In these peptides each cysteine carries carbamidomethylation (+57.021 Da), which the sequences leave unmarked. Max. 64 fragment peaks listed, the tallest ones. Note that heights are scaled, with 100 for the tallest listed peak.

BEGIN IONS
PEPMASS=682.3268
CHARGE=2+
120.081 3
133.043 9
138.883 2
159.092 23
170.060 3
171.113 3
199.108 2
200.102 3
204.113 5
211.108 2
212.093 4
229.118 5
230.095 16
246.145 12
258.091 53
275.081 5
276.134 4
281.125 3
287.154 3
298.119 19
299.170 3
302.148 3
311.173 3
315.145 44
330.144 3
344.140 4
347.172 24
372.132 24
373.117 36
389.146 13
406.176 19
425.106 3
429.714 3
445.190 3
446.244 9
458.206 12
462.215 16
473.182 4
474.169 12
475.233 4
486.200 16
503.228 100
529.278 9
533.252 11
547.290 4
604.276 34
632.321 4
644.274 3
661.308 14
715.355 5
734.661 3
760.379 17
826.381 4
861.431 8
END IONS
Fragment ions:
ion	m/z
y2+ +NL	246.15
y3+ +C	406.18
y4+ +P	503.23
y5+ +T	604.28
b2+ +WQ	315.15
b3+ +F	462.22
b4+ +A	533.25
b5+ +Q	661.31
b6+ +V	760.38
b7+ +T	861.43
y2-NH3+	229.12
y3-NH3+	389.15
y4-NH3+	486.20
b2-NH3+	298.12
b3-NH3+	445.19
a2+	287.15
TP-CO internal	171.11
TP internal	199.11
AQ internal	200.10
PC-CO internal	230.10
PC internal	258.09
CN internal	275.08
QF internal	276.13
AQV internal	299.17
QFA internal	347.17
PCN internal	372.13
VTPC internal	458.21
TPCN internal	473.18
QFAQ internal	475.23
immonium F	120.08
immonium C(cam)	133.04
immonium W	159.09
Putative peptide: WQFAQVTPCNL
Certainty: very high
From protein: Beta-lactamase-like protein 2 homolog (LOC113501039, A0A7E5WBM1) | Observed mass: 1362.639 Da | Order taken from the database: W1-Q2, N10-L11

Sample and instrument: The study's record names Spodoptera frugiperda and Trichoplusia ni. Recorded for this sample: strain: High Five; material: cells; extract: tryptic peptides, high pH reversed-phase prefractionated; method: MaxQuant Andromeda peak list, HCD FTMS. Proteins were proteolysed with trypsin. Where isotope peaks gave a fragment's charge, it was converted to its singly charged m/z.